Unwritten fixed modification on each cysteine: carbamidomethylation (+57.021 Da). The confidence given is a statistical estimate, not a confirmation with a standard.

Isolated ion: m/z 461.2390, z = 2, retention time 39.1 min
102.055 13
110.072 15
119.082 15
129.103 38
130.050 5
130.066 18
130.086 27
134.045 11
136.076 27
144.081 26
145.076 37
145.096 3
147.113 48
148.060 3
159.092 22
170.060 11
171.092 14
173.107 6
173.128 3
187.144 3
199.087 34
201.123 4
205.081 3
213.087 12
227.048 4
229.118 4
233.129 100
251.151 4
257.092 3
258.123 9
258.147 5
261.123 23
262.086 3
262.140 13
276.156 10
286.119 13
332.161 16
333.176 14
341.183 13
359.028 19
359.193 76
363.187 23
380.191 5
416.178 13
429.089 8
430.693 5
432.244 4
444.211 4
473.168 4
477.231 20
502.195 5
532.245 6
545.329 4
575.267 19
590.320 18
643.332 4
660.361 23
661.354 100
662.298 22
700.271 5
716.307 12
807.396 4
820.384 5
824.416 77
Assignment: PYALNSEK
Certainty: 99%
Elemental formula: C41H64N10O14
Calculated mass: 920.4603 Da
Neutral mass: 920.463 Da
Residues whose order the peaks leave open: none
Ions assigned: 102.06 [E immonium]; 129.10 [y1-H2O]; 130.09 [y1-NH3]; 136.08 [Y immonium]; 147.11 [y1]; 233.13 [a2]; 258.15 [y2-H2O]; 261.12 [b2]; 276.16 [y2]; 332.16 [b3]; 363.19 [y3]; 444.21 [int. LNSE]; 477.23 [y4]; 590.32 [y5]; 661.35 [y6]; 807.40 [y7-NH3]; 824.42 [y7]

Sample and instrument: In terms of species, the sample is from Homo sapiens. Protease used: trypsin. Tandem mass spectra were obtained by HCD.